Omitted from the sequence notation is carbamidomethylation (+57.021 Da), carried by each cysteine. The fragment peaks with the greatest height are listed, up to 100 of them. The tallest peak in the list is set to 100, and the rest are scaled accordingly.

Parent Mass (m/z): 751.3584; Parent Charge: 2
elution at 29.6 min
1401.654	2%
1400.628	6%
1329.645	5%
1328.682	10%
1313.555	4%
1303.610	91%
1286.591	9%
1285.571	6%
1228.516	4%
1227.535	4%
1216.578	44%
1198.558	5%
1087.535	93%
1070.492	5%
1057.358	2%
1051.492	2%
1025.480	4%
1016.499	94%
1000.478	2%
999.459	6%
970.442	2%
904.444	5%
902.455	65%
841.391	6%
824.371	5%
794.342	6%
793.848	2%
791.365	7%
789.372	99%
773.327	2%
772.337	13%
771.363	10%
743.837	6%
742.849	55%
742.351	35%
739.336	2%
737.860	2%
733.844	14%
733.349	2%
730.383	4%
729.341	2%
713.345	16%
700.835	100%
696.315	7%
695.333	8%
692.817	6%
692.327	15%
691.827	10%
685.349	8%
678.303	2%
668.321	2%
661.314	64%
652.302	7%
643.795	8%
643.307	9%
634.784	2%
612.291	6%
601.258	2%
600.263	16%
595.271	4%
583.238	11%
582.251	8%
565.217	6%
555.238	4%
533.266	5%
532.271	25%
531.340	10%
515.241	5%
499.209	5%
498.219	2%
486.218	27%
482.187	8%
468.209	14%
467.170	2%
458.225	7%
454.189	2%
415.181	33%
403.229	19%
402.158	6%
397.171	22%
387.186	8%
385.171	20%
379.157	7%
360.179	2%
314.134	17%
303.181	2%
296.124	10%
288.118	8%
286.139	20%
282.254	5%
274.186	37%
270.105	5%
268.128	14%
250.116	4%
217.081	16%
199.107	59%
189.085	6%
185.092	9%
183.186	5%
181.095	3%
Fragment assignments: 274.186: y2; 403.229: y3; 532.271: y4; 661.314: y5; 789.372: y6; 902.455: y7; 1016.499: y8; 1087.535: y9; 1216.578: y10; 1303.610: y11; 652.302: y11++; 700.835: y12++; 199.107: b2; 286.139: b3; 415.181: b4; 486.218: b5; 600.263: b6; 713.345: b7; 970.442: b9; 515.241: y4-NH3; 643.307: y5-H2O; 771.363: y6-H2O; 1198.558: y10-H2O; 1286.591: y11-NH3; 643.795: y11-NH3++; 691.827: y12-H2O++; 692.327: y12-NH3++; 181.095: b2-H2O; 268.128: b3-H2O; 397.171: b4-H2O; 468.209: b5-H2O; 582.251: b6-H2O; 583.238: b6-NH3; 695.333: b7-H2O; 696.315: b7-NH3; 824.371: b8-NH3; 387.186: a4; 458.225: a5; 685.349: a7; 742.351: precursor-H2O++; 742.849: precursor-NH3++; 185.092: int PS; 189.085: int SE-CO; 217.081: int SE; 270.105: int SEA-H2O; 288.118: int SEA; 296.124: int PSE-H2O; 314.134: int PSE; 385.171: int PSEA; 402.158: int SEAN
Candidate sequences:
* TPSEANLQEEEVR, probability 99%
Monoisotopic mass: 1500.7056 Da; Protein: RNA-binding protein with multiple splicing (RBPMS, Q93062); Location: 12-24; Species: Homo sapiens

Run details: Sample from Homo sapiens. Recorded for this sample: strain: BT-474; material: cultured breast cancer cells; extract: full proteome, hydrophilic strong anion exchange fractionation; fraction: 18. Spectra were acquired by HCD fragmentation.